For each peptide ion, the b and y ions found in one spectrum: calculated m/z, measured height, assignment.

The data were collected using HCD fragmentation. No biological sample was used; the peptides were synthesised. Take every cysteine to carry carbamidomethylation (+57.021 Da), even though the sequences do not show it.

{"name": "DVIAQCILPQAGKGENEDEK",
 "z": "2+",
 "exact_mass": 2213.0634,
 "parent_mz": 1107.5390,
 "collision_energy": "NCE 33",
 "m_z": [147.113,215.103,276.155,328.187,391.182,399.224,520.225,527.282,634.268,651.302,687.313,707.844,763.310,800.397,820.332,844.401,908.431,913.481,943.949,948.427,1000.491,1005.448,1050.026,1076.485,1204.544,1301.597,1414.681,1527.765,1687.796],
 "rel": [3,26,9,35,6,23,3,10,9,6,23,3,3,13,21,5,3,6,10,6,5,24,1,16,4,100,21,5,4],
 "ion": ["y1","b2","y2","b3","y3","b4","y4","b5","y5","y12^2+","b6","y13^2+","y6","b7","y7","y15^2+","y16^2+","b8","y17^2+","y8","y18^2+","y9","y19^2+","y10","y11","y12","y13","y14","y15"]}

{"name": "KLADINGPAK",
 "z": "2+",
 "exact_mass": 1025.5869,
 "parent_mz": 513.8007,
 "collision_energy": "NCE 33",
 "m_z": [147.113,218.150,242.186,313.223,393.211,449.753,785.415,809.452,880.489,898.499],
 "rel": [100,81,19,2,29,2,60,31,22,46],
 "ion": ["y1","y2","b2","b3","y8^2+","y9^2+","y8","b8","b9","y9"]}

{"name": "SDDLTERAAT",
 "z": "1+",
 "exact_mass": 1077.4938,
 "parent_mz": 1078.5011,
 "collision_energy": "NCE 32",
 "m_z": [318.093,418.241,431.177,532.225,547.283,761.415,817.369,876.442,888.406,959.443],
 "rel": [15,20,12,13,6,96,29,100,11,13],
 "ion": ["b3","y4","b4","b5","y5","y7","b7","y8","b8","b9"]}

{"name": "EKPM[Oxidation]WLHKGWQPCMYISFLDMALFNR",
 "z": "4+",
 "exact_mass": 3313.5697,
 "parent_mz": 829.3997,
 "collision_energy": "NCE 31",
 "m_z": [175.119,289.162,436.230,549.314,609.283,620.352,655.329,719.358,745.379,751.392,866.419,913.420,979.503,994.952,1051.494,1095.010,1126.571,1213.603,1282.600],
 "rel": [29,22,66,76,13,78,6,12,9,47,100,33,36,28,20,14,12,20,10],
 "ion": ["y1","y2","y3","y4","b14^3+","y5","b10^2+","b11^2+","y12^2+","y6","y7","b14^2+","y8","b15^2+","b16^2+","b17^2+","y9","y10","b20^2+"]}

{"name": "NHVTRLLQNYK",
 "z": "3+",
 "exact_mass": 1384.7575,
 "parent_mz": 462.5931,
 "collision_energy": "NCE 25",
 "m_z": [147.113,252.109,304.667,310.176,351.178,361.209,417.751,424.219,467.777,481.780,518.301,538.802,552.278,567.835,620.333,636.365,665.362,778.446,834.494,962.553,1076.596],
 "rel": [10,32,3,4,6,1,3,1,1,11,24,23,3,100,5,7,2,2,2,1,1],
 "ion": ["y1","b2","b5^2+","y2","b3","b6^2+","b7^2+","y3","y7^2+","b8^2+","y8^2+","b9^2+","y4","y9^2+","b10^2+","y10^2+","y5","y6","b7","b8","b9"]}

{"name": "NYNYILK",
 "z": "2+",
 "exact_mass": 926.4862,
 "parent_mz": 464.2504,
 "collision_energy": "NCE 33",
 "m_z": [147.113,260.197,278.114,373.281,536.344,650.387,813.451],
 "rel": [100,60,44,18,28,49,20],
 "ion": ["y1","y2","b2","y3","y4","y5","y6"]}

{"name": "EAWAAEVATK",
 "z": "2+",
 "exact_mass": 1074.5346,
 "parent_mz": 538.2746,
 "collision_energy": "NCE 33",
 "m_z": [147.113,201.087,248.160,319.198,345.195,387.166,418.266,438.235,458.203,547.309,618.346,658.283,689.383,757.352,875.462,946.499],
 "rel": [13,18,27,33,1,9,27,9,8,29,88,1,100,1,26,2],
 "ion": ["y1","b2","y2","y3","y7^2+","b3","y4","y8^2+","b4","y5","y6","b6","y7","b7","y8","y9"]}

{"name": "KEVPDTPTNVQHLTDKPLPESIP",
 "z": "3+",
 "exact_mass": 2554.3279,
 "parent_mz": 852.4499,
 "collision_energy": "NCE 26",
 "m_z": [116.071,229.155,357.213,542.282,569.293,670.341,673.839,730.381,767.393,780.904,838.418,982.484,1007.534,1100.068,1164.098,1220.640],
 "rel": [61,21,100,13,12,16,19,31,29,16,39,15,51,64,24,32],
 "ion": ["y1","y2","b3","y5","b5","b6","b12^2+","b13^2+","b7","b14^2+","b15^2+","b9","b18^2+","y20^2+","b21^2+","b22^2+"]}

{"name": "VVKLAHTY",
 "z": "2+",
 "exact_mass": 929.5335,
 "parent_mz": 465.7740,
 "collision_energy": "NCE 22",
 "m_z": [182.081,199.144,283.129,324.713,327.239,366.706,375.237,416.240,420.188,440.323,491.225,511.360,604.309,648.419,732.404,831.472],
 "rel": [14,35,22,5,3,60,31,19,10,6,10,6,29,22,100,11],
 "ion": ["y1","b2","y2","b6^2+","b3","y6^2+","b7^2+","y7^2+","y3","b4","y4","b5","y5","b6","y6","y7"]}

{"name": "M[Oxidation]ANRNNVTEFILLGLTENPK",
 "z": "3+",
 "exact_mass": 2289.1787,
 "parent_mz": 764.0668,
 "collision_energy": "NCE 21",
 "m_z": [147.113,244.166,358.208,359.158,408.693,436.248,459.217,487.251,492.790,523.738,549.332,588.299,597.272,622.866,653.814,701.383,710.356,758.404,766.898,795.409,816.378,851.951,871.488,902.475,917.426,984.572,1024.017,1046.468,1097.656,1193.537,1244.725,1306.621,1419.705],
 "rel": [1,11,13,1,3,1,2,12,2,16,1,18,50,1,73,20,59,100,21,21,4,4,25,4,1,16,3,5,3,5,1,4,1],
 "ion": ["y1","y2","y3","b6^2+","b7^2+","y8^2+","b8^2+","y4","y9^2+","b9^2+","y10^2+","y5","b10^2+","y11^2+","b11^2+","y6","b12^2+","y7","b13^2+","b14^2+","b7","b15^2+","y8","b16^2+","b8","y9","b18^2+","b9","y10","b10","y11","b11","b12"]}

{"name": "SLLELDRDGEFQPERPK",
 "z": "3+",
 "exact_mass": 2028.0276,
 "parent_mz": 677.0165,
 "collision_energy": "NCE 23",
 "m_z": [147.113,201.123,244.166,313.685,314.207,377.714,400.267,443.250,451.248,500.259,515.769,529.309,544.280,556.334,564.780,601.794,626.362,638.314,679.844,702.344,737.358,754.421,793.900,827.462,858.421,893.442,901.489,914.963,942.489,999.511,1030.532,1087.553,1128.553,1275.622,1403.680],
 "rel": [1,39,3,24,13,3,3,9,12,1,1,3,7,6,7,2,100,8,11,11,17,10,28,2,50,5,5,59,5,2,1,1,18,9,4],
 "ion": ["y1","b2","y2","y5^2+","b3","y6^2+","y3","b4","y7^2+","b9^2+","y8^2+","y4","y9^2+","b5","b10^2+","y10^2+","y5","b11^2+","y11^2+","b12^2+","y12^2+","y6","y13^2+","b7","y14^2+","b15^2+","y7","y15^2+","b8","b9","y8","y9","b10","b11","b12"]}